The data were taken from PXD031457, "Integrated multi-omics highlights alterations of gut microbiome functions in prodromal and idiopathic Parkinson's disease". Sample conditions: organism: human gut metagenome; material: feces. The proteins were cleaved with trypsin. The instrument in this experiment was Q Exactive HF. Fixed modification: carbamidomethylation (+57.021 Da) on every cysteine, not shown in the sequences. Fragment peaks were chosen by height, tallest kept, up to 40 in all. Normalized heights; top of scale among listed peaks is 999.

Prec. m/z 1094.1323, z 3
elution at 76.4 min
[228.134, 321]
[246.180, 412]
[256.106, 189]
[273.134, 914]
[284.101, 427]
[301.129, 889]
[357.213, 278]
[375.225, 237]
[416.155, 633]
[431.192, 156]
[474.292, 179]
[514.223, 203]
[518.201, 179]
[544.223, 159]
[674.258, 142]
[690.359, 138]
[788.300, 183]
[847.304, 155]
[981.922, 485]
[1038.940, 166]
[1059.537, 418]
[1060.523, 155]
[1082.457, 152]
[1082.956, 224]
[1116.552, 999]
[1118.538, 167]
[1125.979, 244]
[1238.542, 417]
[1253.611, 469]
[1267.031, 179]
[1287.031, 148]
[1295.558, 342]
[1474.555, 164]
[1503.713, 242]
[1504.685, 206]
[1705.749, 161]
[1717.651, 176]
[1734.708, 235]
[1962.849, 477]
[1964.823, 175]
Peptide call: NWDAGFGGPGASSNPCSDSYHGPSANSEVEVK (confidence 99%)
Formula: C138H198N40O52S
Matched intensity: 81%
Bond coverage: 19 of 31
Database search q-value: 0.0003
Assigned peaks:
246.180,y2
273.134,a2
284.101,b2-NH3
301.129,b2
357.213,y3-H2O
375.225,y3
416.155,b3
474.292,y4
514.223,int(PGASSN)
544.223,b5
674.258,b6-NH3
690.359,y6
788.300,b8-NH3
981.922,y18++
1038.940,y19++
1059.537,y10
1082.457,y20++
1082.956,y20++ 13C
1116.552,y11
1125.979,y21++
1238.542,y24++
1253.611,y12
1267.031,y25++
1287.031,b26-H2O++
1295.558,y26++
1503.713,y14
1705.749,y16
1962.849,y18